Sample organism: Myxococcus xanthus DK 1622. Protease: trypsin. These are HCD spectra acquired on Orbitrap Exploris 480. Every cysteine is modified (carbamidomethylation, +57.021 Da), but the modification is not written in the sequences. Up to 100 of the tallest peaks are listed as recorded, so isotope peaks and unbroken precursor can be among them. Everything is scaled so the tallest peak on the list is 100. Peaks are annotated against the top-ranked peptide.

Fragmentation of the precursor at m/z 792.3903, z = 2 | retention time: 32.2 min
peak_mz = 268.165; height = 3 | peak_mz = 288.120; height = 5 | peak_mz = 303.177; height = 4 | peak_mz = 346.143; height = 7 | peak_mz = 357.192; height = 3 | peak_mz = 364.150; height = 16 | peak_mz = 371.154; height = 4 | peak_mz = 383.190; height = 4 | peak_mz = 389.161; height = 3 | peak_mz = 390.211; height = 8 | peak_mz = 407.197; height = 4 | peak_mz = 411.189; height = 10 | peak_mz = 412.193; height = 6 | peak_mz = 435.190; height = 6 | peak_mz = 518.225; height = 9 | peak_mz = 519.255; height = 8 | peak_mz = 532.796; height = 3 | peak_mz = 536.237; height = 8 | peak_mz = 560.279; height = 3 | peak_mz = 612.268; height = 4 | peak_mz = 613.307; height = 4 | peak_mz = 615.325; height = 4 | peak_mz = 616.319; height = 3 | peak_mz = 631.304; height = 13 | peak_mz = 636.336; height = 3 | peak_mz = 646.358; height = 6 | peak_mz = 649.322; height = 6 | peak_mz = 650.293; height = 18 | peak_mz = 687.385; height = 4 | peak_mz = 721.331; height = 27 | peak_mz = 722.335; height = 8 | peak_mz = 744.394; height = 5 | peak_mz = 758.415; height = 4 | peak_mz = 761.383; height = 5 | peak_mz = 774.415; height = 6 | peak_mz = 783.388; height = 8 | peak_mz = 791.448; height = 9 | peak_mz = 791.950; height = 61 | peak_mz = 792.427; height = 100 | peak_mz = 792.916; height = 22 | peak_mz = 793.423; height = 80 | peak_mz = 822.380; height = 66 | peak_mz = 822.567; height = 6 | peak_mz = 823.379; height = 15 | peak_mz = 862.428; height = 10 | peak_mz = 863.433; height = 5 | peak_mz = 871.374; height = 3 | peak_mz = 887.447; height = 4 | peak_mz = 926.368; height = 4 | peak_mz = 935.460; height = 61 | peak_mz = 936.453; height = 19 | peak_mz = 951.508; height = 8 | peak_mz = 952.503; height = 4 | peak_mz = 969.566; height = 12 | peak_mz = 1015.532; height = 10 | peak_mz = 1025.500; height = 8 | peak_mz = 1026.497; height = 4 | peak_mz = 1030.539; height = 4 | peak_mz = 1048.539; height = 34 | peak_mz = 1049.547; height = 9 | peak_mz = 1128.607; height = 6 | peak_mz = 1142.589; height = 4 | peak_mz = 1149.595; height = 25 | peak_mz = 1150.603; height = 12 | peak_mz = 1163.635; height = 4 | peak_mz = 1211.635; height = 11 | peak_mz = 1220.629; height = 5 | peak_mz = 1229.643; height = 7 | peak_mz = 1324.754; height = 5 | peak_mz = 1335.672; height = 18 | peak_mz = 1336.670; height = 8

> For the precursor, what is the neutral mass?
1582.766 Da = 2 × (m/z − 1.00728).

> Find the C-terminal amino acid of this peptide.
That is arginine (R).

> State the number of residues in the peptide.
15 amino acid residues.

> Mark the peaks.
{"303.18": "y3", "390.21": "y4", "519.26": "y5", "650.29": "y6", "721.33": "y7", "822.38": "y8", "935.46": "y9", "1048.54": "y10", "1149.60": "y11", "1220.63": "y12", "1335.67": "y13", "364.15": "b3", "435.19": "b4", "536.24": "b5", "649.32": "b6", "1030.54": "y10-H2O", "346.14": "b3-H2O", "518.23": "b5-H2O", "631.30": "b6-H2O", "744.39": "b7-H2O", "783.39": "precursor-H2O²⁺", "288.12": "internal-TDA", "722.34": "y7 M+1", "823.38": "y8 M+1", "1049.55": "y10 M+1", "1150.60": "y11 M+1", "1336.67": "y13 M+1"}

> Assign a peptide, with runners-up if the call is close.
FTDATLLTAMESAGR - 0.99

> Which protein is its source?
ATP-dependent DNA helicase RecQ (topB, Q1DEW9), residues 522 to 536.

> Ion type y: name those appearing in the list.
y3, y4, y5, y6, y7, y8, y9, y10, y11, y12 and y13.

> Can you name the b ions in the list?
b3, b4, b5 and b6.